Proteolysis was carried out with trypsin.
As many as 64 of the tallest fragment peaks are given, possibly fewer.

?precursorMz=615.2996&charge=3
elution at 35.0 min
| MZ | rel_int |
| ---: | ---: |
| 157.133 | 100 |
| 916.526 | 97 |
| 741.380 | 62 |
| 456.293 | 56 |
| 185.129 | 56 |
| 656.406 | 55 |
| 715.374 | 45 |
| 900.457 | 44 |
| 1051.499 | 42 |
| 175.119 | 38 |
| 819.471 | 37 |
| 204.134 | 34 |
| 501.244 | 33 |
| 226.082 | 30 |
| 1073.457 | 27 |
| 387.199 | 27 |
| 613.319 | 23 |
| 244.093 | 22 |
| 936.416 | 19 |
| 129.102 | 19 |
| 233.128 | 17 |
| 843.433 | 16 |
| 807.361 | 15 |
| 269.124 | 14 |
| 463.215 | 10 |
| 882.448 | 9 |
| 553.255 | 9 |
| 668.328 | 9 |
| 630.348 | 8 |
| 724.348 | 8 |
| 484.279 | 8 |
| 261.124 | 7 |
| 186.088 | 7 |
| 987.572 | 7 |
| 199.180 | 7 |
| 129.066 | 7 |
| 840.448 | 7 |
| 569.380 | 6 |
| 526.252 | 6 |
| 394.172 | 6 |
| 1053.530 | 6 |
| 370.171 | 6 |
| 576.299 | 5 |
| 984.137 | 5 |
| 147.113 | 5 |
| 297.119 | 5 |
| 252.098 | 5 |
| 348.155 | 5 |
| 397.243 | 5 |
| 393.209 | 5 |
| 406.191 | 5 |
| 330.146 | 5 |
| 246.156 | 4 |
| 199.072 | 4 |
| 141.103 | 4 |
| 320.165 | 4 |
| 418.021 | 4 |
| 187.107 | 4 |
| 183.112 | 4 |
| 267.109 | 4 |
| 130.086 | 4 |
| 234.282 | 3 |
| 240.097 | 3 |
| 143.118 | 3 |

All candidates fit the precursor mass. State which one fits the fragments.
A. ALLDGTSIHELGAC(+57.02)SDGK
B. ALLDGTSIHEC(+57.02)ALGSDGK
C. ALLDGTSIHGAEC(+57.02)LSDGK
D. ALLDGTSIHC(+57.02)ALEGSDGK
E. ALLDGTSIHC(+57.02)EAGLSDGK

B = ALLDGTSIHEC(+57.02)ALGSDGK. How many b and y ions does each candidate match? 7 for A, 9 for B, 6 for C, 7 for D and 7 for E.

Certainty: 99%
Peak identities: 129.102 -> y1-H2O; 130.086 -> y1-NH3; 147.113 -> y1; 157.133 -> a2; 185.129 -> b2; 187.107 -> y2-NH3; 204.134 -> y2; 406.191 -> y4; 463.215 -> y5; 576.299 -> y6; 807.361 -> y8; 936.416 -> y9; 1073.457 -> y10